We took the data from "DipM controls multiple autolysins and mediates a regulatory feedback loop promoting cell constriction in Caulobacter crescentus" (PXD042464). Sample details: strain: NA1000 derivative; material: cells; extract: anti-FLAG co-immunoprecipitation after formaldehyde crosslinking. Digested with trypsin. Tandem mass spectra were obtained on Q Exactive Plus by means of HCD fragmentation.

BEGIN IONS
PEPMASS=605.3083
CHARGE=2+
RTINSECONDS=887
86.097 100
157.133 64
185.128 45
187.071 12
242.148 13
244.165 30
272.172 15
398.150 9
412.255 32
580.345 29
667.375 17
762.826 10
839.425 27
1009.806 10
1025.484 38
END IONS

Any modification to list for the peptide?
Modifications to report: none.

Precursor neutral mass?
Result 1208.602 Da; calc: (m/z − 1.00728) × 2.

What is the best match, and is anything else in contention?
LAGEGDSPAPAPK, 0.99

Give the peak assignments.
86.097 immonium L/I, 157.133 a2, 185.128 b2, 187.071 internal GE, 242.148 b3, 244.165 y2, 412.255 y4, 580.345 y6, 667.375 y7, 839.425 y9, 1025.484 y11